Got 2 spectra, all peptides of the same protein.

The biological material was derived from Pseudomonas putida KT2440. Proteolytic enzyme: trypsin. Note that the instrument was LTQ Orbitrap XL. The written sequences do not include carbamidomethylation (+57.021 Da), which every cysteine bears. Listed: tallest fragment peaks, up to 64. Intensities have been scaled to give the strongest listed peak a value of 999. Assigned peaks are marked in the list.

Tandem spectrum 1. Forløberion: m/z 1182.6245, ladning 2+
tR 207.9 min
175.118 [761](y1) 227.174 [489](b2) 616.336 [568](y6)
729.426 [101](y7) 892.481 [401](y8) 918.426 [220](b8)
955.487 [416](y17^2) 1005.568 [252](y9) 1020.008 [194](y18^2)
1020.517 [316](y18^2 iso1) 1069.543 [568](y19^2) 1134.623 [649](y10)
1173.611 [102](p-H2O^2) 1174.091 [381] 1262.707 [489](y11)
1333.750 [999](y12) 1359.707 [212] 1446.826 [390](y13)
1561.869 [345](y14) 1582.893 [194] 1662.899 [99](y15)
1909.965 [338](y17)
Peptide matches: {"ILVESCTDIAKELYLGAVVDR": "99%"}

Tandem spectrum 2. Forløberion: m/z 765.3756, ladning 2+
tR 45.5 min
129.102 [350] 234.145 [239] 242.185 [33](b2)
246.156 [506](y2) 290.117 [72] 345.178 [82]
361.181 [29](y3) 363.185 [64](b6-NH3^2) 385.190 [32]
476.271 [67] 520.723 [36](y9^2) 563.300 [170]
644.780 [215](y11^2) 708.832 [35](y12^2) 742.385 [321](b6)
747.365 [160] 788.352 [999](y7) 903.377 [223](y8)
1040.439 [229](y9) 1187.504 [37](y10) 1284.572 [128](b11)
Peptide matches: {"LKTFHDPSQDDAR": "90%"}

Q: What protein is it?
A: Succinate--CoA ligase [ADP-forming] subunit beta (sucC, Q88FB2).

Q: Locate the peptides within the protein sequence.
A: ILVESCTDIAKELYLGAVVDR (96-116), LKTFHDPSQDDAR (229-241).

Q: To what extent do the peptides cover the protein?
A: In residues: 34 of 388, or 9%.